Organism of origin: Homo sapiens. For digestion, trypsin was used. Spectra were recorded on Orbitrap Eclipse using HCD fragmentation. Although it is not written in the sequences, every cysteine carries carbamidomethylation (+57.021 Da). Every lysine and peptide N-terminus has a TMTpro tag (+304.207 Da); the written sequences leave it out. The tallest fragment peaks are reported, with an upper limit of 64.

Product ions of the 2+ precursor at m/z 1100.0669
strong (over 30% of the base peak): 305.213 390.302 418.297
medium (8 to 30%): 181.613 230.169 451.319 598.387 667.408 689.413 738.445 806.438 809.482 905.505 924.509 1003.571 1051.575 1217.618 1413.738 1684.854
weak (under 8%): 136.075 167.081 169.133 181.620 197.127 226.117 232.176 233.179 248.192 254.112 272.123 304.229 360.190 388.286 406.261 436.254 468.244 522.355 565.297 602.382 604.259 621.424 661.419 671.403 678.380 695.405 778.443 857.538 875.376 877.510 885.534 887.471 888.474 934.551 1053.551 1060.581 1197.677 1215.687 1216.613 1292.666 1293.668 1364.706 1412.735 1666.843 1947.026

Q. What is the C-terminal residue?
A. K (lysine).

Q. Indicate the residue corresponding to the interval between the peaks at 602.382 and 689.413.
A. Peak-to-peak difference 87.031; matches serine (S), residue mass 87.032.

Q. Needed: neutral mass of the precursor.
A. Subtract 1.00728 from the m/z and multiply the result by 2: 2198.119 Da.

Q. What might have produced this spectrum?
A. LPSSPVYEDAAS[Phospho]FK (0.99)

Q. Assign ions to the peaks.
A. {"451.319": "y1", "598.387": "y2", "418.297": "b1", "602.382": "b3", "689.413": "b4", "885.534": "b6", "1292.666": "b9", "667.408": "y3-H3PO4", "738.445": "y4-H3PO4", "809.482": "y5-H3PO4", "924.509": "y6-H3PO4", "1053.551": "y7-H3PO4", "1216.613": "y8-H3PO4", "1412.735": "y10-H3PO4", "671.403": "b4-H2O", "390.302": "a1", "661.419": "a4", "857.538": "a6", "169.133": "internal PV-CO", "197.127": "internal PV", "254.112": "internal PSS-H2O", "272.123": "internal PSS", "360.190": "internal PVY", "468.244": "internal PSSPV", "604.259": "internal PVYED", "136.075": "Imm-Y", "305.213": "tag ion", "1293.668": "b9 isotope"}

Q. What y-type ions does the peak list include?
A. y1 and y2.

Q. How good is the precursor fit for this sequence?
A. Theoretical m/z 1100.0652; mass error +1.6 ppm.

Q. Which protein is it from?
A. Src substrate cortactin (CTTN, Q14247), residues 415 to 428.